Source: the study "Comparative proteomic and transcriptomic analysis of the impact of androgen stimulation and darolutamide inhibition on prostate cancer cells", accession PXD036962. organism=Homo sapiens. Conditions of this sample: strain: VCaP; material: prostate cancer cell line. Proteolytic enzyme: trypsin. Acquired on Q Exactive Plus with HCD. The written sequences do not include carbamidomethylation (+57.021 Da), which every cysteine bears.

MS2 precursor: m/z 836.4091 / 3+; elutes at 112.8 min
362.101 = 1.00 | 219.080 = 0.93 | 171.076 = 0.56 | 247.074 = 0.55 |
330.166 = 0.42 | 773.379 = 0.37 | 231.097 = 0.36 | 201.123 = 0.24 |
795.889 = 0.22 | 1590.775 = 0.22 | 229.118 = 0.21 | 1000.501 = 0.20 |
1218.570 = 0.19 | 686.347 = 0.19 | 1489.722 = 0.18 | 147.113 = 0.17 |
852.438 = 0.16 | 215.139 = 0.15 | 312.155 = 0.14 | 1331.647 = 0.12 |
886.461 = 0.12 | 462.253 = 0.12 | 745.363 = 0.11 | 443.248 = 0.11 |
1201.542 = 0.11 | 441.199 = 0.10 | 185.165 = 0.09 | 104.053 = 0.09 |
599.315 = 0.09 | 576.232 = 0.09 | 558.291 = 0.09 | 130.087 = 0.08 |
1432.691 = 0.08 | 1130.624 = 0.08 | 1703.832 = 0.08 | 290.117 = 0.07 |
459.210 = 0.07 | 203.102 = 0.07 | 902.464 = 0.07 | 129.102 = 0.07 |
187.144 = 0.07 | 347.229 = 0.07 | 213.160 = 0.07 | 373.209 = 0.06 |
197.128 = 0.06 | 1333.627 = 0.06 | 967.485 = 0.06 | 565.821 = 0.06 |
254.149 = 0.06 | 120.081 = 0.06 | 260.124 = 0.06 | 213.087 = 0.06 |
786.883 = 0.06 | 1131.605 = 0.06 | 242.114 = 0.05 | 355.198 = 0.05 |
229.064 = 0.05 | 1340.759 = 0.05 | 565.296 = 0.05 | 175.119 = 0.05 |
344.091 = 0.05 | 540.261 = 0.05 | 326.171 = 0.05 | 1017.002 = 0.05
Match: DMDLTEVITGTLW(diox)NLSSHDSIK, probability 90%
Mods: dioxidation on W13 | Calculated monoisotopic mass: 2506.1897 Da | From protein: Catenin delta-1 (CTNND1, O60716) | Protein positions: 465-486 | Organism: Homo sapiens
Assignments: y1+ = 147.11; y3+ = 347.23; y4+ = 462.25; y5+ = 599.32; y6+ = 686.35; y7+ = 773.38; y8+ = 886.46; y9+ = 1000.50; y10+ = 1218.57; y11+ = 1331.65; y12+ = 1432.69; y13+ = 1489.72; y13++ = 745.36; y14+ = 1590.78; y14++ = 795.89; y15++ = 852.44; y18++ = 1017.00; b2+ = 247.07; b3+ = 362.10; b5+ = 576.23; y1-H2O+ = 129.10; y1-NH3+ = 130.09; y10-NH3+ = 1201.54; y14-H2O++ = 786.88; b2-H2O+ = 229.06; b3-H2O+ = 344.09; a2+ = 219.08; internal-VI-CO = 185.17; internal-LT-CO = 187.14; internal-LT-H2O = 197.13; internal-LS = 201.12; internal-TE-CO = 203.10; internal-TE-H2O = 213.09; internal-VI = 213.16; internal-LT = 215.14; internal-DL = 229.12; internal-TE = 231.10; internal-TGT-H2O = 242.11; internal-TGT = 260.12; internal-DLT-H2O = 312.16; internal-DLT = 330.17; internal-ITGT = 373.21; internal-LTEV = 443.25; internal-DLTE = 459.21; immonium M = 104.05